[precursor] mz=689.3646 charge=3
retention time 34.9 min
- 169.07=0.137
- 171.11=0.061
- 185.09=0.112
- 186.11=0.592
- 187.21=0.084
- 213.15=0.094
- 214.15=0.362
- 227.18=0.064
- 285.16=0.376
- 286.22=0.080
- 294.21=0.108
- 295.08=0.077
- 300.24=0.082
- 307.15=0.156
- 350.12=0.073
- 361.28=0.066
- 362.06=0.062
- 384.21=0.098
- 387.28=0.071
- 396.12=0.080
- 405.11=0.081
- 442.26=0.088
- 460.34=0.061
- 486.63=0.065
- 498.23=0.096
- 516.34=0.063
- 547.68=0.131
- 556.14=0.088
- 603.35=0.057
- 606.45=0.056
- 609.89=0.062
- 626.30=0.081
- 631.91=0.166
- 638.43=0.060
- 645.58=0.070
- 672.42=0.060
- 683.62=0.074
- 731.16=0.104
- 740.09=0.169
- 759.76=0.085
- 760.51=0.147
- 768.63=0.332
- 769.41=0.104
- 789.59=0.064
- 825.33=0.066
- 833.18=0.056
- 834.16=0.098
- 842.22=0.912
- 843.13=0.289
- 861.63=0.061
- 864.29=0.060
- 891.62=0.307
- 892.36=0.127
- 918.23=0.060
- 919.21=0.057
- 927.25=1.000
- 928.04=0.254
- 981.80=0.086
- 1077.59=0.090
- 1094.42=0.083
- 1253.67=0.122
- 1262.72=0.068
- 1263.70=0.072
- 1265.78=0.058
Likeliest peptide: NVAVFGTN[Deamidated]GKGTTGTAIDTIK, probable, 95%
Modifications: deamidation on N8; Calculated mass: 2065.0691 Da; Explained intensity: 52%; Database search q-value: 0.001; Protein match: Flavodoxin/nitric oxide synthase (Ccel_2544, B8I6A7); Observed mass: 2065.072 Da
Identified fragments: {"361.28": "y3", "1077.59": "y11", "603.35": "y12++", "1262.72": "y13", "631.91": "y13++", "740.09": "y15++", "768.63": "y16++", "842.22": "y17++", "891.62": "y18++", "927.25": "y19++", "214.15": "b2", "285.16": "b3", "384.21": "b4", "861.63": "b9", "672.42": "b7-NH3", "186.11": "a2", "683.62": "precursor-H2O+++"}

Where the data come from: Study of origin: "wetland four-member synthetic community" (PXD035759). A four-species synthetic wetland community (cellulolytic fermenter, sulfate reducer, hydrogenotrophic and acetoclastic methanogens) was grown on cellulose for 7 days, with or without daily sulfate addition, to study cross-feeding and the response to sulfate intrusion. Experimental condition: organism: Ruminiclostridium cellulolyticum + Desulfovibrio vulgaris + Methanospirillum hungatei + Methanosaeta concilii; strain: H10 + Hildenborough + JF-1 + GP6; material: cells (quad-culture cell pellet); medium: modified VM medium with 10 g/L cellulose. Digested with trypsin. Fragment spectra were generated by HCD and measured on LTQ Orbitrap Elite. Fragment masses are of low resolution, good to about 0.5 m/z.